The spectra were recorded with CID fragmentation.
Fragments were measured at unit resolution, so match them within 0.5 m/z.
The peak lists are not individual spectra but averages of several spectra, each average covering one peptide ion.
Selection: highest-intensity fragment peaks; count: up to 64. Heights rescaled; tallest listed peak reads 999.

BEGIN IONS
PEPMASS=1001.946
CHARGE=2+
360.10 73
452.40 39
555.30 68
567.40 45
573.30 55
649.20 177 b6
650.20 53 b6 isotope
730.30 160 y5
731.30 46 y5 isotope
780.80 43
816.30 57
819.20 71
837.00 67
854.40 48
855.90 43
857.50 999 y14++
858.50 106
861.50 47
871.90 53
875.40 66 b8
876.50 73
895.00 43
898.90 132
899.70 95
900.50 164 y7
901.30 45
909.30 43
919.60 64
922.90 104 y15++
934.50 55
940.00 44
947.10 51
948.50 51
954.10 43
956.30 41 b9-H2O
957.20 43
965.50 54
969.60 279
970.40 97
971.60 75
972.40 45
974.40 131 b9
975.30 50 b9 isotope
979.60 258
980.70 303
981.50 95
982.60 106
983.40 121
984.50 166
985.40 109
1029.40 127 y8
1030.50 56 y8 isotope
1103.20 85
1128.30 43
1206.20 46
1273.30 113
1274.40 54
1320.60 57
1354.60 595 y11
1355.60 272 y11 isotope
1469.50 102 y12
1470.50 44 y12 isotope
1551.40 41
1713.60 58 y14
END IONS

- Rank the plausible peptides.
  TGMPFDPEVEGIYDNYR - firm, 99%

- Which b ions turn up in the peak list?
  b6, b8 and b9.

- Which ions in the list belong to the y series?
  y5, y7, y8, y11, y12, y14 and y15.

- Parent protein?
  T-complex protein 1 subunit zeta (cct6, O94515), residues 483 to 499.

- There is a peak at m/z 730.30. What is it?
  The identity of the m/z 730.30 peak is y5: the last 5 residues (YDNYR), charge 1+.